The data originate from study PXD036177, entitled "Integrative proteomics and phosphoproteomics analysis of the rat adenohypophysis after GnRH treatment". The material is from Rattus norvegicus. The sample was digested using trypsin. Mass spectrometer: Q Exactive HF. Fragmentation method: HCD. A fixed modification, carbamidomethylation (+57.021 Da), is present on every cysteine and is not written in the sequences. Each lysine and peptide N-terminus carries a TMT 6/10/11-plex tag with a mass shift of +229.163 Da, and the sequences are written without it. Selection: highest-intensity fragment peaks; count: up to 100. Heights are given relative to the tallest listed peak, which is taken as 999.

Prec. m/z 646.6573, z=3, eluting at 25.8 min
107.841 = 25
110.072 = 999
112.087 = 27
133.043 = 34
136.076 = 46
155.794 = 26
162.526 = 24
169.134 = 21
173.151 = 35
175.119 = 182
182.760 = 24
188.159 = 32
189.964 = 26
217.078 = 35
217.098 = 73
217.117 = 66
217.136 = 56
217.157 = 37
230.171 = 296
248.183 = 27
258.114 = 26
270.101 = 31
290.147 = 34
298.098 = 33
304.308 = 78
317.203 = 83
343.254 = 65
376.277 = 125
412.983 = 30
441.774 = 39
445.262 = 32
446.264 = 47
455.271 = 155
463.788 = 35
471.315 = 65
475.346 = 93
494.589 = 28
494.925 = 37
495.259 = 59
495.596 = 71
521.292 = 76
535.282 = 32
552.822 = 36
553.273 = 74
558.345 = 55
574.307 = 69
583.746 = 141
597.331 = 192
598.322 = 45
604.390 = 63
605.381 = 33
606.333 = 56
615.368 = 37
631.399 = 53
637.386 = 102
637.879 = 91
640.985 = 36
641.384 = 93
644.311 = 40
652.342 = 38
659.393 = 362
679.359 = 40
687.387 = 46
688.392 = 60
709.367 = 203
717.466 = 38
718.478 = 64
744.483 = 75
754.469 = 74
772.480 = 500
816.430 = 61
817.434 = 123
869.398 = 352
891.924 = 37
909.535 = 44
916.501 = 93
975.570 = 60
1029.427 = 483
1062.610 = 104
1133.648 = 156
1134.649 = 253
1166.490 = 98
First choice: IQSTLHCCGVTNYR
Conf.: very strong, 99%
Chemical formula: C78[13C]4H133N24[15N]O25S2
Explained intensity: 59%
From protein: Tetraspanin (Tspan6, A0A8I6A7Q5)
Protein's organism: Rattus norvegicus
Precursor neutral mass: 1936.950 Da
Residues whose order the peaks leave open: T11-Y13
Peak labels: {"110.072": "immonium H", "112.087": "immonium R-NH3", "133.043": "immonium C(cam)", "136.076": "immonium Y", "175.119": "y(1)", "230.171": "tag ion", "270.101": "int HC-CO", "298.098": "int HC", "343.254": "b(1)", "446.264": "b(6)-H2O^2", "455.271": "b(6)^2", "471.315": "b(2)", "535.282": "b(7)^2", "553.273": "y(4)", "558.345": "b(3)", "583.746": "y(9)^2", "631.399": "a(4)", "640.985": "precursor-NH3^3", "641.384": "b(4)-H2O", "652.342": "y(5)", "659.393": "b(4)", "709.367": "y(6)", "744.483": "a(5)", "754.469": "b(5)-H2O", "772.480": "b(5)", "869.398": "y(7)", "909.535": "b(6)", "1029.427": "y(8)", "1166.490": "y(9)"}